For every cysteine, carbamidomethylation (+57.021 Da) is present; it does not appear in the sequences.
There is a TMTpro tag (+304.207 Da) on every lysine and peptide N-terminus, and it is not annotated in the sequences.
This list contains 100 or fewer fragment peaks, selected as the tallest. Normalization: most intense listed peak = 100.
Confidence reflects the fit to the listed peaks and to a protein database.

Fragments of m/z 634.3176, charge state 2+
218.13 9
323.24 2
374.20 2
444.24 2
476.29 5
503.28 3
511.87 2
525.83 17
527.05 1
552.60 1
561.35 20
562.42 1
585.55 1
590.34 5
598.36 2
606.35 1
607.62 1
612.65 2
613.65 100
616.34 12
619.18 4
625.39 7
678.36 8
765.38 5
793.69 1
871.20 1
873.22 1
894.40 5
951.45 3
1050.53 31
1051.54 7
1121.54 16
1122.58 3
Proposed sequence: CNVSEGVAQ, secure
Molecular formula: C45[13C]7H87N13[15N]2O19S | Calculated mass: 1266.6199 Da | Error: +0.6 ppm | Share of listed intensity explained: 44% | Backbone bonds with an ion: 6 of 8 | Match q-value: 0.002 | Stretches of unproven order: C1-V3
Peak annotations: y2 = 218.13 | y5 = 503.28 | b2-H2O = 561.35 | b2-H2O isotope = 562.42 | y6 = 590.34 | parent-H2O 2+ = 625.39 | b3 = 678.36 | b4 = 765.38 | b5 = 894.40 | b6 = 951.45 | b7 = 1050.53 | b7 isotope = 1051.54 | b8 = 1121.54 | b8 isotope = 1122.58

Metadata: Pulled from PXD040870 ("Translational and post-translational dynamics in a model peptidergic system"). The sample under study is from Rattus norvegicus. Sample conditions: strain: Sprague Dawley; material: supraoptic nucleus (neuronal cell bodies); group: treatments mixed within TMT plex: control and 48 h water deprivation; fraction: 13. Proteins were proteolysed with trypsin. The instrument in this experiment was Orbitrap Fusion Lumos; ions were fragmented by CID. Fragment tolerance: 0.5 m/z.